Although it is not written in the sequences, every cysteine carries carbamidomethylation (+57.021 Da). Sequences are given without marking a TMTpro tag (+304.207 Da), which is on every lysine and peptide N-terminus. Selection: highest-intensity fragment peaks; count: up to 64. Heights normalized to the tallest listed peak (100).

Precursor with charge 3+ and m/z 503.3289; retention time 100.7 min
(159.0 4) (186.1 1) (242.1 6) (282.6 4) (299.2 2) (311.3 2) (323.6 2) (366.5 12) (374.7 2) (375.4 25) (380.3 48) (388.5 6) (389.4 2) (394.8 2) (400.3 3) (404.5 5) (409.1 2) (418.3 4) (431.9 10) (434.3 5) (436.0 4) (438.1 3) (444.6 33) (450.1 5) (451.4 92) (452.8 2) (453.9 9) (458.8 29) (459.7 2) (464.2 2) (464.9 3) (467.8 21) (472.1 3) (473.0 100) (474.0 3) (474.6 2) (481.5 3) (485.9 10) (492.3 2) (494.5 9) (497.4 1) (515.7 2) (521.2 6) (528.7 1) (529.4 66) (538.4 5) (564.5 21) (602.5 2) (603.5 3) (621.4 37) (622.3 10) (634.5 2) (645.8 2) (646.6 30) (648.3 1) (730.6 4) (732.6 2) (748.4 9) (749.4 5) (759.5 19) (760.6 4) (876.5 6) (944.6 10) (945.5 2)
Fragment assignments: {"451.4": "y1 +K", "564.5": "y2 +L", "621.4": "y3 +G", "375.4": "y4(2+) +Q", "431.9": "y5(2+) +L", "646.6": "b3 +DIL", "759.5": "b4 +L", "380.3": "b4(2+)", "444.6": "b5(2+) +Q", "944.6": "b6 +G", "473.0": "b6(2+)", "529.4": "b7(2+) +L", "434.3": "y1-NH3", "603.5": "y3-H2O", "622.3": "y3 iso1", "760.6": "b4 iso1", "945.5": "b6 iso1"}
Sequence: DILLQGLK
How sure: 99%
PTMs: only the fixed ones; Formula: C57[13C]14H124N12[15N]4O18; Error: +1.2 ppm; Share of listed intensity explained: 70%; Cleavages seen: 5 of 7; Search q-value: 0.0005; Source protein: Serine/threonine-protein kinase VRK1 (Vrk1, Q80X41); Location: 322-329; Taxon: Mus musculus; Order not fixed by the main ion series: D1-L3

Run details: Source species: Mus musculus. Recorded for this sample: material: retina; mixed conditions: nine mouse strains at 4, 12 and 18 months, both sexes, plus pooled carrier channel. Protease for the digest: trypsin. The peptide ions were fragmented by CID; the mass spectrometer was Orbitrap Eclipse. Expect fragment mass errors of up to 0.5 m/z.